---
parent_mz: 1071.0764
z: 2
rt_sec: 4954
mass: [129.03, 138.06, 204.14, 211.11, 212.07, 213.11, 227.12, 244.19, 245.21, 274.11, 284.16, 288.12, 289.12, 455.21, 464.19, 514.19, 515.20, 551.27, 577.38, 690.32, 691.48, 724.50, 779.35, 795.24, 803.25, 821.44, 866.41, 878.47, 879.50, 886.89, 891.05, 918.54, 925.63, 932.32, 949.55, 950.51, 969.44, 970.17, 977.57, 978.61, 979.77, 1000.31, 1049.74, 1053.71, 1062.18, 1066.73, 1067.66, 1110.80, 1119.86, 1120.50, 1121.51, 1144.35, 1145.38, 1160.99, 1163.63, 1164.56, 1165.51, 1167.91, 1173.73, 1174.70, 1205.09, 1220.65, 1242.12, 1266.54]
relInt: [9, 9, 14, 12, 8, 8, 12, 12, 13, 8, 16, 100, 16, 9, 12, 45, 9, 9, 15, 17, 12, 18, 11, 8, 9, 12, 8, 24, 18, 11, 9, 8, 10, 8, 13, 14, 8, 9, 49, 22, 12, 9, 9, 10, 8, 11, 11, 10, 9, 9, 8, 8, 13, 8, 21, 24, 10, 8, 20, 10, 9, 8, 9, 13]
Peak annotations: y3 288.12; b5 464.19; y5 514.19; y5 iso1 515.20; b6 577.38; b7 690.32; y7 724.50; b8 821.44; b9 878.47; a10 949.55; b10 977.57; b10 iso1 978.61; parent-18(2+) 1062.18; y10 1067.66; y11 1164.56; y11 iso1 1165.51; b12 1173.73; b12 iso1 1174.70
Ranked matches:
* AVVHGILMGVPVPFPIPEPDG [0.99]
Modified residues: none | Calculated monoisotopic mass: 2140.1391 Da | Mass error: -0.4 ppm | Protein match: NPC intracellular cholesterol transporter 2 (NPC2, P61916) | Species: Homo sapiens | Peptide ends: one end was not made by the enzyme | Order taken from the database: A1-G5, P13-F14, P15-I16, P17-E18, P19-G21

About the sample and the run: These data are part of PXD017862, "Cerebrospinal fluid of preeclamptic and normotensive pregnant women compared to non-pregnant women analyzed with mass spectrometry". Taxon: Homo sapiens. Sample conditions: material: cerebrospinal fluid. The digestion used trypsin. Fragmentation by HCD; spectra measured on Orbitrap Fusion Lumos. Low-resolution MS/MS; allow 0.5 m/z on fragment masses.